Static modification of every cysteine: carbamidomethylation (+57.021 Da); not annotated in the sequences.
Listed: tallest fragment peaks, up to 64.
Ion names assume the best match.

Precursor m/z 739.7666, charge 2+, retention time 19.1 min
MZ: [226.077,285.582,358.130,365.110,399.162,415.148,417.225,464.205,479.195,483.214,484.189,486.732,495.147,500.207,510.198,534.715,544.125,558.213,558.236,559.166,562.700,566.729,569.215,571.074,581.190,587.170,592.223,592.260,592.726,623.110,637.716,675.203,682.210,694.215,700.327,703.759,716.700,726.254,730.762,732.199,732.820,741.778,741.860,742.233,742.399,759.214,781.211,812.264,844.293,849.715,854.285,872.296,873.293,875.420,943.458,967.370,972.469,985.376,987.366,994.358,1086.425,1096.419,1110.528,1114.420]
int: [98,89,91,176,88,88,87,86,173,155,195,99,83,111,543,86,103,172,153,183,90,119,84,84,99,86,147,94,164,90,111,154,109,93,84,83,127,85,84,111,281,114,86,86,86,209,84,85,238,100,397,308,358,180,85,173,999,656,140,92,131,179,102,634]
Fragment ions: y3 at 365.110 | b8-H2O^2 at 484.189 | b4 at 587.170 | precursor-H2O^2 at 730.762 | b6 at 759.214 | b7-H2O at 854.285 | b7 at 872.296 | b8-H2O at 967.370 | b8 at 985.376 | a9 at 1086.425 | b9-H2O at 1096.419 | b9 at 1114.420
Candidate peptides:
- ECCHGDLLECAD [0.80]
Neutral mass: 1477.519 Da

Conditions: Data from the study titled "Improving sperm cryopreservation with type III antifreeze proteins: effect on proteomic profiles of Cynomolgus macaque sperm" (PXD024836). Recorded for this sample: organism: Macaca fascicularis; material: sperm. Protease: trypsin. Spectrometer: timsTOF Pro.